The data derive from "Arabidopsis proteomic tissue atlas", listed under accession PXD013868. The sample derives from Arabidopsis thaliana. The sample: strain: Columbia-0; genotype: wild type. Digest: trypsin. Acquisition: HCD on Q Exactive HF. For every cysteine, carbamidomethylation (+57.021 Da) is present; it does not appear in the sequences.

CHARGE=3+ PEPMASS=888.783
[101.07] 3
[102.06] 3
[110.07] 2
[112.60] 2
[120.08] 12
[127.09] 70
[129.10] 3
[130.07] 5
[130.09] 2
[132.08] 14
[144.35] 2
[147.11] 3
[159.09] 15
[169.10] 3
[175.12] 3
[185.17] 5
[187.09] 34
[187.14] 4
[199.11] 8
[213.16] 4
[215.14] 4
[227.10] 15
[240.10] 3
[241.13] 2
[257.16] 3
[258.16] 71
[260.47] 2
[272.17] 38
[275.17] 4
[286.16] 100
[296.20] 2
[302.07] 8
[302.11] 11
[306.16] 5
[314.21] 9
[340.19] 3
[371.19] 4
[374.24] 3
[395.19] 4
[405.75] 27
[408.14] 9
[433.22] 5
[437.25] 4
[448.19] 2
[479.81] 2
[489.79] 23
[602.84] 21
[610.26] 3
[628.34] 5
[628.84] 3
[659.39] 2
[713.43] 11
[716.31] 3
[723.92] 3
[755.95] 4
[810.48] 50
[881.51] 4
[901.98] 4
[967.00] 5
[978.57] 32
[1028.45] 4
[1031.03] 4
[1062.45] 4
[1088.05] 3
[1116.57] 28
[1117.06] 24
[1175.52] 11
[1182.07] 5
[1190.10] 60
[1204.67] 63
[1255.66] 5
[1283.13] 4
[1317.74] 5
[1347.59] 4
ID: VWFGNEEDLEQLPEPAPPNKVQK - near certain, 99%
Modified residues: none; Theoretical neutral mass: 2663.3231 Da; Organism: Arabidopsis thaliana; Measured neutral mass: 2663.327 Da
Matched peaks: 101.07 [immonium Q], 102.06 [immonium E], 120.08 [immonium F], 129.10 [y1-H2O], 130.09 [y1-NH3], 147.11 [y1], 159.09 [immonium W], 169.10 [PA internal], 199.11 [PE-CO internal], 227.10 [PE internal], 257.16 [y2-H2O], 258.16 [a2], 275.17 [y2], 286.16 [b2], 340.19 [LPE internal], 371.19 [LEQ internal], 374.24 [y3], 395.19 [PEPA internal], 405.75 [y7++], 433.22 [b3], 437.25 [PPNK internal], 448.19 [FGNE internal], 489.79 [y9++], 602.84 [y11++], 713.43 [y6], 716.31 [b6-NH3], 810.48 [y7], 901.98 [y16++], 978.57 [y9], 1031.03 [y18++], 1088.05 [y19++], 1116.57 [y20++], 1190.10 [y21++], 1204.67 [y11], 1283.13 [y22++], 1317.74 [y12], 1347.59 [b11]